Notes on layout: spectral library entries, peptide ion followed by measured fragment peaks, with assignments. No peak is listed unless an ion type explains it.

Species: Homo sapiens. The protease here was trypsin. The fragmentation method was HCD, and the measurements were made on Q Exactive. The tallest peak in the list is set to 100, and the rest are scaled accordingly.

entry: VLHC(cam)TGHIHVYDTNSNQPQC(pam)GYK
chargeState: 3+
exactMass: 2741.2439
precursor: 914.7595
MZ: [209.140,223.155,226.119,232.075,237.135,251.150,296.136,298.097,310.176,332.208,350.219,367.198,395.138,403.194,456.167,457.185,528.266,541.246,577.800,620.253,652.279,668.322,669.309,716.844,717.346,749.339,766.356,777.385,805.379,877.391,890.468,916.413,918.463,1008.462,1055.519,1095.492,1154.588,1209.537,1310.573,1425.602,1571.645,1588.676,1687.753]
relInt: [10,6,12,6,11,17,6,12,8,8,36,16,7,9,12,8,22,47,6,7,9,6,8,5,6,6,100,19,40,17,11,8,26,8,12,11,7,8,10,9,5,17,6]
label: ["int. HV-CO","int. LH-CO","int. QP","int. C(pam)G","int. HV","int. LH","int. TGH","int. HC(cam)","y(2)","b(3)-H2O","b(3)","y(3)","int. C(pam)GY","b(7) 2+","int. HC(cam)TG","int. PQC(pam)G","b(9) 2+","y(4)","b(10) 2+","int. PQC(pam)GY","y(5)-NH3","b(6)","y(5)","b(12) 2+","b(12) 2+ iso1","y(6)-NH3","y(6)","a(7)","b(7)","y(7)-NH3","a(8)","b(16)-NH3 2+","b(8)","y(8)","b(9)","y(9)","b(10)","y(10)","y(11)","y(12)","y(13)-NH3","y(13)","y(14)"]
Match probability: 0.90

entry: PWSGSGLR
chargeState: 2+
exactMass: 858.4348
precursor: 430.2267
MZ: [158.094,159.093,175.120,256.146,284.141,328.202,345.225,371.177,373.190,415.230,421.224,432.257,472.257,489.280,558.301,559.289,576.313,744.381,762.393]
relInt: [1,11,7,36,18,1,1,2,3,1,4,2,1,11,2,3,100,5,73]
label: ["y(1)-NH3","imm. W","y(1)","a(2)","b(2)","y(3)-NH3","y(3)","b(3)","y(7)-NH3 2+","y(4)-NH3","prec-H2O 2+","y(4)","y(5)-NH3","y(5)","y(6)-H2O","y(6)-NH3","y(6)","y(7)-H2O","y(7)"]
Match probability: 0.99